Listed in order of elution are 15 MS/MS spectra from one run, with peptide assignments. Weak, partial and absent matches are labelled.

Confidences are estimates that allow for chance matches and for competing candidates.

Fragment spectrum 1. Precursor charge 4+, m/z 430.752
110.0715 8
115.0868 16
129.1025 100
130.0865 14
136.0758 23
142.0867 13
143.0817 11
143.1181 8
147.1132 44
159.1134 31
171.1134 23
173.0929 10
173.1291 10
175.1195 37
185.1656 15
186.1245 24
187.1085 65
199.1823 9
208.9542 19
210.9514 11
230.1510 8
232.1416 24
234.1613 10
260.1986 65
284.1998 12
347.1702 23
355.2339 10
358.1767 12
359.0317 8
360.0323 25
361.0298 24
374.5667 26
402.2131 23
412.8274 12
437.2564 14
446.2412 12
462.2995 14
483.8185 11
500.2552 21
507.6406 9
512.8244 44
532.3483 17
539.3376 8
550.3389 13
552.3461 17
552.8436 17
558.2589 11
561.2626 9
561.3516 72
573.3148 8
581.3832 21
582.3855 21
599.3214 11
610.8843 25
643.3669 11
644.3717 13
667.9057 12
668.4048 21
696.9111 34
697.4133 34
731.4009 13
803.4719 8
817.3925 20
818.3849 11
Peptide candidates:
#1 AAGKGDVPTK(cm)RPPVLR, probability 70%
Fragment annotation:
a2 115.0868
b2 143.0817
y1 175.1195
int GKGD 358.1767
y9+++ 374.5667
y7++ 462.2995
b6 500.2552
y13+++ 507.6406
y8++ 512.8244
y9-H2O++ 552.3461
y9-NH3++ 552.8436
y9++ 561.3516
y5 581.3832
b7 599.3214
y10++ 610.8843
y11++ 668.4048
y12++ 696.9111
y12++ M+1 697.4133

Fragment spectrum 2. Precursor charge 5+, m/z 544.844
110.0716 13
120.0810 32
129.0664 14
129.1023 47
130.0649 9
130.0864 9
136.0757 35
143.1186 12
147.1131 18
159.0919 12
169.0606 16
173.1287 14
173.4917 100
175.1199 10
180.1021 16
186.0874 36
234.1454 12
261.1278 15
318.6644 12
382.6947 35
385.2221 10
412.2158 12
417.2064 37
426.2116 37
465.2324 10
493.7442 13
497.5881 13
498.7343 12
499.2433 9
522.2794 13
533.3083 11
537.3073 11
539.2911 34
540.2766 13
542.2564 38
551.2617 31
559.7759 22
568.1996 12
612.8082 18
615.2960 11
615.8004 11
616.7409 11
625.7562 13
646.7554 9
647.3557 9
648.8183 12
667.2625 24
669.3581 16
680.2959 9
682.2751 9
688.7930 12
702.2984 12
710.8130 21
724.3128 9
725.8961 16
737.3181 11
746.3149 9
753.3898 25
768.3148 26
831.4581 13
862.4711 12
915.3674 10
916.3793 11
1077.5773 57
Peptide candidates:
#1 RVEHNQSYSQAGITETEWTSGSSK, carrying a calcium ion in place of two protons (+37.947 Da) at an undetermined site, probability 90%
Fragment annotation:
immonium H 110.0716
b2-NH3++ 120.0810
y1-H2O 129.1023
y1-NH3 130.0864
immonium Y 136.0757
y1 147.1131
immonium W 159.0919
y2 234.1454
b5++ 318.6644
b6++ 382.6947
b3 385.2221
b7-H2O++ 417.2064
b7++ 426.2116
y5 465.2324
b8-H2O++ 498.7343
b4 522.2794
b9-H2O++ 542.2564
b9++ 551.2617
b10++ 615.2960
b10++ M+1 615.8004
y11-H2O++ 616.7409
y11++ 625.7562
y13-NH3++ 702.2984
y13++ 710.8130
y14-H2O++ 737.3181
y14++ 746.3149

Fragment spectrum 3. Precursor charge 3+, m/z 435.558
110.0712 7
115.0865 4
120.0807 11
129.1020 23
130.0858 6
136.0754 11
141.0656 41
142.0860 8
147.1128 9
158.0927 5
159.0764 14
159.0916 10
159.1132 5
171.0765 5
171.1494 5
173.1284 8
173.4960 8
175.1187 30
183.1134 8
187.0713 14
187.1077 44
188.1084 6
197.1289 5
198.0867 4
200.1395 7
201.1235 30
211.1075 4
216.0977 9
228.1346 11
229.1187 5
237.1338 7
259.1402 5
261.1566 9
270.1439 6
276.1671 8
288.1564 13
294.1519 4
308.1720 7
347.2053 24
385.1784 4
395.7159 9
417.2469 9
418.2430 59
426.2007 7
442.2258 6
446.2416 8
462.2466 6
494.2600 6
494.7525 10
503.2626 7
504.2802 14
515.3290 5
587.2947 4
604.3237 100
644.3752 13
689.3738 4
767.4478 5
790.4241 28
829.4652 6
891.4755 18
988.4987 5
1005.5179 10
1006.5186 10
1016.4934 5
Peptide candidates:
#1 ADINTK(cm)WAATR, probability 75%
Fragment annotation:
y1-NH3 158.0927
a2 159.0764
immonium W 159.0916
y1 175.1187
b2 187.0713
int NT-H2O 198.0867
int IN-CO 200.1395
int DI-CO 201.1235
int NT 216.0977
int IN 228.1346
int DI 229.1187
y2-NH3 259.1402
int TK(cm)-H2O 270.1439
y2 276.1671
int TK(cm) 288.1564
y5-NH3++ 294.1519
y3 347.2053
y6++ 395.7159
y4 418.2430
y7++ 446.2416
y8-H2O++ 494.2600
y8-NH3++ 494.7525
y8++ 503.2626
y5-NH3 587.2947
y5 604.3237
y6 790.4241
y7 891.4755
y8-NH3 988.4987
y8 1005.5179
y8 M+1 1006.5186

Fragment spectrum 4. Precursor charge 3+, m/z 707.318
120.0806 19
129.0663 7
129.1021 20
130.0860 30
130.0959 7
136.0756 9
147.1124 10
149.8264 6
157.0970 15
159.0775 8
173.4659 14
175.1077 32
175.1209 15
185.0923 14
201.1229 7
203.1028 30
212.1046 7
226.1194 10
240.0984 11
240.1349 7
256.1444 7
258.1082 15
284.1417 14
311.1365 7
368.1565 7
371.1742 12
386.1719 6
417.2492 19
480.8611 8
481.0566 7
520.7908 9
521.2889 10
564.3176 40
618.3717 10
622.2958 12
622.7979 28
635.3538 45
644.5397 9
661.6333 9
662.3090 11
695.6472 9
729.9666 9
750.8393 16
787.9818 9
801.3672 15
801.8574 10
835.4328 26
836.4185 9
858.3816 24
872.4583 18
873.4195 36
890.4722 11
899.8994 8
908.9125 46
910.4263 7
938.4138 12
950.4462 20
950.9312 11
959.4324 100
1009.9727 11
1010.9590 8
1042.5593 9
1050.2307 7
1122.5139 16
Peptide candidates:
#1 TTTTNTQVEGDDEAAFLER, carrying a sodium ion in place of a proton (+21.982 Da) at an undetermined site, probability 90%
Fragment annotation:
immonium F 120.0806
a2 175.1077
y1 175.1209
b2-H2O 185.0923
b2 203.1028
y3 417.2492
y4 564.3176
y5 635.3538
y13++ 750.8393
y14++ 801.3672
y7 835.4328
y15++ 858.3816
y16-H2O++ 899.8994
y16++ 908.9125
y17-NH3++ 950.9312
y17++ 959.4324
y18++ 1009.9727
y10 1122.5139

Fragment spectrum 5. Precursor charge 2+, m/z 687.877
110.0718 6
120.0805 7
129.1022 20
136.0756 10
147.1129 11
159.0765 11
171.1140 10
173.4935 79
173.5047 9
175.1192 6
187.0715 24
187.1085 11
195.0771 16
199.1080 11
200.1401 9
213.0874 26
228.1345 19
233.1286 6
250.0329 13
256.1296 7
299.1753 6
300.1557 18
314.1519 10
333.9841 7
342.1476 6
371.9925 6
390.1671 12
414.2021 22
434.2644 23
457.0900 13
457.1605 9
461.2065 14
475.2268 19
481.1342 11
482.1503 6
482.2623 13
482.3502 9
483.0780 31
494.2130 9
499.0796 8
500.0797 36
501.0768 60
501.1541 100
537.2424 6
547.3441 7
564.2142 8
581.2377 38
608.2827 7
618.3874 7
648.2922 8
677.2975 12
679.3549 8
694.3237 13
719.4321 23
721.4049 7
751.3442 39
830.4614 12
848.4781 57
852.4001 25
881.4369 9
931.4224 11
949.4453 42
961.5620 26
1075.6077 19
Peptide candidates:
#1 DALNIETAIK(cm)TK, probability 75%
Fragment annotation:
y1-H2O 129.1022
y1 147.1129
a2 159.0765
b2 187.0715
int ALN 299.1753
b3 300.1557
b4 414.2021
y3 434.2644
y4 547.3441
y5 618.3874
y6 719.4321
y7-H2O 830.4614
y7 848.4781
y8 961.5620
y9 1075.6077

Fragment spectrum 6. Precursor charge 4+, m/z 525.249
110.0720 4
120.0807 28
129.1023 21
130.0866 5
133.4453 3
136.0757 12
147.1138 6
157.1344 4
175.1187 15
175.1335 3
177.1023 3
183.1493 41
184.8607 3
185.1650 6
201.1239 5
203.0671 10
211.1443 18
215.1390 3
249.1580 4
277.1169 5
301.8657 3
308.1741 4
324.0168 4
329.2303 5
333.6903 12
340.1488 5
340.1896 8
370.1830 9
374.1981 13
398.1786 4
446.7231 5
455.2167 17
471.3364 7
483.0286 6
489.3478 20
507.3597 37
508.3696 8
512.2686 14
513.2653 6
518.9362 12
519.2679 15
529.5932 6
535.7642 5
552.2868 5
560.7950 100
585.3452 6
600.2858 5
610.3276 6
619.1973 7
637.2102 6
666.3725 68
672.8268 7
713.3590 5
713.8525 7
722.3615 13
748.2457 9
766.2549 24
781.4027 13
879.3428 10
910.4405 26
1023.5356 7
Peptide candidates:
#1 SDDDGFEIVPIEDPAK(cm)HR, probability 55%
Fragment annotation:
immonium H 110.0720
immonium F 120.0807
y1 175.1187
int PI-CO 183.1493
b2 203.0671
int PI 211.1443
y5++ 333.6903
int PIE 340.1896
y9+++ 374.1981
y7-H2O++ 446.7231
int PIED 455.2167
y8++ 512.2686
y4-NH3 552.2868
y9++ 560.7950
y10++ 610.3276
b6-H2O 619.1973
b6 637.2102
y5 666.3725
b7-H2O 748.2457
b7 766.2549
y6 781.4027
b8 879.3428
y7 910.4405
y8 1023.5356

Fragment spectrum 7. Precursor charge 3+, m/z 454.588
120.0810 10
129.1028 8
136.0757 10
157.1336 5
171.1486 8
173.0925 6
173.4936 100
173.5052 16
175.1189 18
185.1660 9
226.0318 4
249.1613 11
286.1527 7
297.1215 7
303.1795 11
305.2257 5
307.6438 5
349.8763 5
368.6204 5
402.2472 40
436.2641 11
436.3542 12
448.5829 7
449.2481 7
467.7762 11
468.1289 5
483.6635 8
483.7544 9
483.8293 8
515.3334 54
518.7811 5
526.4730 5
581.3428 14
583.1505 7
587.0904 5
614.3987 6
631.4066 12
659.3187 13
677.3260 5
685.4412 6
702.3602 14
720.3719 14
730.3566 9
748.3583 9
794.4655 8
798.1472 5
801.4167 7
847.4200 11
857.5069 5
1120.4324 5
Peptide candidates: none found

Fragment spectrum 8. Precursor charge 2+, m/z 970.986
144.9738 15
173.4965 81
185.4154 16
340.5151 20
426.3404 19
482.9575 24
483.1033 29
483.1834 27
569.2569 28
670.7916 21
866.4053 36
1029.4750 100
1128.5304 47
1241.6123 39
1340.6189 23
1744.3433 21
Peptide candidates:
#1 ISN(deam)GDVILVYGC(cm)SSLVSR, probability 60%
Fragment annotation:
b6-H2O 569.2569
y8 866.4053
y9 1029.4750
y10 1128.5304
y11 1241.6123

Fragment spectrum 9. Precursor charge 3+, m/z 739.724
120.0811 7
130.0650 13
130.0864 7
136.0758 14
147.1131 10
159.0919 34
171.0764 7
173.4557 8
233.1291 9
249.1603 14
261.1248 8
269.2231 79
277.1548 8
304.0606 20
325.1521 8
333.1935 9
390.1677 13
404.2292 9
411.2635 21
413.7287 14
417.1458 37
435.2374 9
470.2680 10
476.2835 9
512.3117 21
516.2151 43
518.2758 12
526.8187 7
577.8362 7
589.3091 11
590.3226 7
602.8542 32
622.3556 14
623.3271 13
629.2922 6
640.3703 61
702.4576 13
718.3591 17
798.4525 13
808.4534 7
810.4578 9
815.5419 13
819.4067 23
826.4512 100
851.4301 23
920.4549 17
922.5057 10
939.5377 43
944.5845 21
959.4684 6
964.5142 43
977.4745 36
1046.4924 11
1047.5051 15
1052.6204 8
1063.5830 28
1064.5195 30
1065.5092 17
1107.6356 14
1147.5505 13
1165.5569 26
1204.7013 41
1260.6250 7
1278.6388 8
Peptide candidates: no peptide assigned

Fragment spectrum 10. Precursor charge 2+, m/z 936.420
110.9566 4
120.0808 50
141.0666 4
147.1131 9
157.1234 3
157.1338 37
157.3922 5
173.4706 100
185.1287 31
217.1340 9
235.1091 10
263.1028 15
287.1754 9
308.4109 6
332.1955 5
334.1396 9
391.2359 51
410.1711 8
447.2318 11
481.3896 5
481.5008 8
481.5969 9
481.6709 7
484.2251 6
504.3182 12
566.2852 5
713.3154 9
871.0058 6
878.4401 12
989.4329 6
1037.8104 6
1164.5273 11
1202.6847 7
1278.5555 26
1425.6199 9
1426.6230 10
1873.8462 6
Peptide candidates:
#1 ALFDFN(deam)GNDEEDLPFK, probability 45%
#2 ALFDFNGN(deam)DEEDLPFK, probability 40%
These differ only in where the modification sits.
Fragment annotation under the best match:
immonium F 120.0808
y1 147.1131
a2 157.1338
b2 185.1287
int FD-CO 235.1091
int FD 263.1028
b3 332.1955
y3 391.2359
int FDF 410.1711
b4 447.2318
y4 504.3182
y12++ 713.3154
y11 1278.5555
y12 1425.6199
y12 M+1 1426.6230

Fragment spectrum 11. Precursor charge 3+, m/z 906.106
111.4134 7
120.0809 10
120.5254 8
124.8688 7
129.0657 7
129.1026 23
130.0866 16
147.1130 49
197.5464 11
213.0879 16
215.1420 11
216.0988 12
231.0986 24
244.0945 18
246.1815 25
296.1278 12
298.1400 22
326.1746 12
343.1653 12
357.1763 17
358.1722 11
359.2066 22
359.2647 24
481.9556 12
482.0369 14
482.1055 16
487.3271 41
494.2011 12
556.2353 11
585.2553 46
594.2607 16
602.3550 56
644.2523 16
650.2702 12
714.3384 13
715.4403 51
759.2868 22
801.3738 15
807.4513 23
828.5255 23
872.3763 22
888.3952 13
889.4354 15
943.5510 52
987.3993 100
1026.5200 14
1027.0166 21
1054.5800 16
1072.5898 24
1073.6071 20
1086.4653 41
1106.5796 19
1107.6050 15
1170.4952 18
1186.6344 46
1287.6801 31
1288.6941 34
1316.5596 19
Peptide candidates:
#1 (fo)-QEDKDDLDVTELTNEDLLDQLVK, probability 90%
Fragment annotation:
a1 129.0657
y1-H2O 129.1026
y1-NH3 130.0866
y1 147.1130
int TE-H2O 213.0879
int LT 215.1420
int TN 216.0988
int TE 231.0986
int NE 244.0945
y2 246.1815
int LDQ 357.1763
y3 359.2647
y4 487.3271
b8++ 494.2011
b10-H2O++ 585.2553
b10++ 594.2607
y5 602.3550
b5 644.2523
b11-NH3++ 650.2702
y6 715.4403
b6 759.2868
y7 828.5255
b7 872.3763
y8 943.5510
b8 987.3993
y9-H2O 1054.5800
y9 1072.5898
b9 1086.4653
b10-NH3 1170.4952
y10 1186.6344
y11 1287.6801
y11 M+1 1288.6941
b11 1316.5596

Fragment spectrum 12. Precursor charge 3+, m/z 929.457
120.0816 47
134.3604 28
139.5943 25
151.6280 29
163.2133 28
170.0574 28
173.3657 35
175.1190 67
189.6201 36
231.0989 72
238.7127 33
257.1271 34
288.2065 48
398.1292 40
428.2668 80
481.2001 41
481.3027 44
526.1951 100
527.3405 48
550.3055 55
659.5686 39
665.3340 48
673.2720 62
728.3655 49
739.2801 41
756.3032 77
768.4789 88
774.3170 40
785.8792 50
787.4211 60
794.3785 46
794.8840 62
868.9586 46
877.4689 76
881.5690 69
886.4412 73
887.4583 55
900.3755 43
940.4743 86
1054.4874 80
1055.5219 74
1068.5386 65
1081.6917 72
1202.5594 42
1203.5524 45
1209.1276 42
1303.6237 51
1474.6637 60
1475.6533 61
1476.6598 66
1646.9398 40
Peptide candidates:
#1 TEIQQQSALSLLNGTFDFQN(deam)DFLR, probability 90%
Fragment annotation:
immonium F 120.0816
y1 175.1190
b2 231.0989
y2 288.2065
y4 550.3055
y5 665.3340
b6 728.3655
y13-NH3++ 785.8792
y13++ 794.3785
y13++ M+1 794.8840
b8 886.4412
y7 940.4743
b10-H2O 1068.5386
y9 1202.5594
y9 M+1 1203.5524
y10 1303.6237
y12 1474.6637

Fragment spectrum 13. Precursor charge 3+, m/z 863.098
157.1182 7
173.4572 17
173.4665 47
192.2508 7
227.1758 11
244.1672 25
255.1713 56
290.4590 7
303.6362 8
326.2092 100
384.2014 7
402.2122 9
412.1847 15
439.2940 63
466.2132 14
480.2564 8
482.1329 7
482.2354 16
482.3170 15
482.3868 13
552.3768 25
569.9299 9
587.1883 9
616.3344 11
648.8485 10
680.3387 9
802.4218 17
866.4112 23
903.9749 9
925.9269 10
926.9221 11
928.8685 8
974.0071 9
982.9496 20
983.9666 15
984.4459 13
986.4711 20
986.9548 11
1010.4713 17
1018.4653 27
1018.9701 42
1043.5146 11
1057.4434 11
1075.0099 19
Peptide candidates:
#1 (fo)-LIALLANGEFHSGEQLGETLGM(ox)SR, probability 40%
Fragment annotation:
a2 227.1758
b2 255.1713
b3 326.2092
y4-CH4SO 402.2122
b4 439.2940
y4 466.2132
b5 552.3768
y6 680.3387
y8 866.4112
y17++ 925.9269
y18++ 982.9496
y19-CH4SO++ 986.4711
y19++ 1018.4653
y19++ M+1 1018.9701
y20++ 1075.0099

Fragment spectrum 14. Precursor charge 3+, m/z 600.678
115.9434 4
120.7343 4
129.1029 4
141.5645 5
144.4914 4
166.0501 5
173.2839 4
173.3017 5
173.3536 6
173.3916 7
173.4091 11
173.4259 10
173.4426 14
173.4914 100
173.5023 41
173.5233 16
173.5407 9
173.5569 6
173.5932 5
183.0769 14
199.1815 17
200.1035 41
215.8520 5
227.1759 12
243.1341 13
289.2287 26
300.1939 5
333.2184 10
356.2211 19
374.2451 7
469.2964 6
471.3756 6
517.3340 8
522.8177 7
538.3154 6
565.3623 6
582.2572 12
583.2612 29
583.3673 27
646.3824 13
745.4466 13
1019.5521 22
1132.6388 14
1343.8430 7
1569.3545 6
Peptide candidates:
#1 AQIIELLC(cm)IVEALK(cm)K, probability 75%
Fragment annotation:
y1-H2O 129.1029
b2-NH3 183.0769
b2 200.1035
y2 333.2184
int IIE 356.2211
y4 517.3340
y5 646.3824
y6 745.4466
y8 1019.5521
y9 1132.6388

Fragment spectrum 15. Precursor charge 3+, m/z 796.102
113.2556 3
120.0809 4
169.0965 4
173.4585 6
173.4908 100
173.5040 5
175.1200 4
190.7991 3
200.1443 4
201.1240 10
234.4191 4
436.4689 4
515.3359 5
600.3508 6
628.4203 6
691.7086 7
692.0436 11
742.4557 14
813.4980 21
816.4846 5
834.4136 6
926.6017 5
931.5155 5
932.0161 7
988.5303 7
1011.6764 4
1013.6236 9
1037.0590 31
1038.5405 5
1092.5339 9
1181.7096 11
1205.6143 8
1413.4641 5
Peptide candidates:
#1 LSLPDNDLTTLPASIANLINLR with a sodium ion in place of a proton (+21.982 Da) (unlocalised), probability 90%
Fragment annotation:
y1 175.1200
b2 201.1240
y4 515.3359
y5 628.4203
y19+++ 691.7086
y19+++ M+1 692.0436
y6 742.4557
y7 813.4980
y18++ 988.5303
y9 1013.6236
y19++ 1037.0590
b10 1092.5339
y11 1181.7096
b11 1205.6143

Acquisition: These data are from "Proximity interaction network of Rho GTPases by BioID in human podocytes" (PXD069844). The biological source of the sample is Homo sapiens. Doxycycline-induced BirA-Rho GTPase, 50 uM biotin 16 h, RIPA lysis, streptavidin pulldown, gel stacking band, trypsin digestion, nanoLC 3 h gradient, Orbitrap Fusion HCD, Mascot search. Conditions of this sample: material: immortalized podocytes, streptavidin pulldown; treatment: BioID bait Cdc42; genotype: wild type. Digestion enzyme: trypsin. Acquisition was done on Orbitrap Fusion.